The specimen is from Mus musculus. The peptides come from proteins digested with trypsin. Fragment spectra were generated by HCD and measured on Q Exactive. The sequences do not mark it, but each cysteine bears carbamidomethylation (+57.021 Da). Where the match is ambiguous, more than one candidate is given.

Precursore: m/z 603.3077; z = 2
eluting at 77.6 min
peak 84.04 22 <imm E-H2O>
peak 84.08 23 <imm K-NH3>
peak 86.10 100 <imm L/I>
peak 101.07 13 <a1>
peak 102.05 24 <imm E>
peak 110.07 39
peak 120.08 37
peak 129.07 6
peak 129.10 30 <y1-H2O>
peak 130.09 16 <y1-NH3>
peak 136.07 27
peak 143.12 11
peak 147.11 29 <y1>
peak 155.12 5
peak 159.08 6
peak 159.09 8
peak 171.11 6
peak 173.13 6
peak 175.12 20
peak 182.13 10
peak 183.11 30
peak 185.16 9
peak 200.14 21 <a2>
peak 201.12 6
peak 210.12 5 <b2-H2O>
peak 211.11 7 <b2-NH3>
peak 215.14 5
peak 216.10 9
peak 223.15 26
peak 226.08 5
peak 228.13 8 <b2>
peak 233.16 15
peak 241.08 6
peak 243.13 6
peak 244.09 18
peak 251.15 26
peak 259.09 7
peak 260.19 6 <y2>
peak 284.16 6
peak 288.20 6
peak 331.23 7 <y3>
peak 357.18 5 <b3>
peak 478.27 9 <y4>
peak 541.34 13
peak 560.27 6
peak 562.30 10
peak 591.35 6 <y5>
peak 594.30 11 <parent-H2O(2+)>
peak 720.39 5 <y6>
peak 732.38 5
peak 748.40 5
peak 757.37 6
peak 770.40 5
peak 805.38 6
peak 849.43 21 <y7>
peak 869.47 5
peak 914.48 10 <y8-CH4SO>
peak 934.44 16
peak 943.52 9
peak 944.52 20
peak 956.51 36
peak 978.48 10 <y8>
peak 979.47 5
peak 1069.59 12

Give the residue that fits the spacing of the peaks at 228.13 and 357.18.
The gap amounts to 129.05; the matching residue is glutamate (E) at residue mass 129.04.

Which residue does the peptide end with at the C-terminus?
Lysine, written K.

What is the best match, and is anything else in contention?
QVEEEIM(ox)ALK
Confidence: 99%